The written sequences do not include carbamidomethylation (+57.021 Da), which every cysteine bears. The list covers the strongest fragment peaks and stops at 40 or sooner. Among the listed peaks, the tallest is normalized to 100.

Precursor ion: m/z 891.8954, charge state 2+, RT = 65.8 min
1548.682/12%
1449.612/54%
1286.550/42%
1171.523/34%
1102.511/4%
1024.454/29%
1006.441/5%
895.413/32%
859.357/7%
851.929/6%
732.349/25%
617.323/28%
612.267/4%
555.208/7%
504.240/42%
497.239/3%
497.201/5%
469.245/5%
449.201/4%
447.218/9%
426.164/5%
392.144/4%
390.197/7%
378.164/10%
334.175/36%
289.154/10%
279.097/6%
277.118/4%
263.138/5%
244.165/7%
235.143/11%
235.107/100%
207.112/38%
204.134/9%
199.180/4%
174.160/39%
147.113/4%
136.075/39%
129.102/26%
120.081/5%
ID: YAVYDFEYDIGGGEGK - 0.99
PTMs: none | Elemental formula: C82H111N17O28 | Precursor error: -1.2 ppm | Explained intensity: 89% | Cleavages seen: 13 of 15 | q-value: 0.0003 | Protein match: Cofilin (COF1, A0A1D8PMW6) | Position in protein: 64-79 | Organism: Candida albicans | Order taken from the database: Y1-A2, G13-E14
Matched peaks: 235.107 -> b2; 1449.612 -> y13; 504.240 -> y6; 1286.550 -> y12; 136.075 -> imm. Y; 207.112 -> a2; 334.175 -> b3; 1171.523 -> y11; 895.413 -> y9; 1024.454 -> y10; 617.323 -> y7; 129.102 -> y1-H2O; 732.349 -> y8; 1548.682 -> y14; 235.143 -> int VY-CO; 378.164 -> int VYD; 447.218 -> y5; 204.134 -> y2; 555.208 -> int YDFE; 390.197 -> y4; 279.097 -> int YD; 120.081 -> imm. F; 426.164 -> int YDF; 469.245 -> a4; 263.138 -> int VY; 1006.441 -> y10-H2O; 612.267 -> b5; 449.201 -> int AVYD; 277.118 -> int FE; 392.144 -> int DFE; 147.113 -> y1; 497.239 -> b4

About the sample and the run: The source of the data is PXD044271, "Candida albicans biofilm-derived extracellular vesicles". The material is from Candida albicans. Proteomic identification of proteins carried by extracellular vesicles isolated from 48-h biofilms of Candida albicans, used to study the vesicles' roles in caspofungin tolerance, biofilm detachment and proteolytic activity. The deposited run covers vesicles from strain SC5314. Sample details: strain: SC5314; material: biofilm-derived extracellular vesicles; medium: RPMI 1640 with HEPES; time: 48 h biofilm growth. enzyme=trypsin. Instrument for these spectra: Q Exactive HF.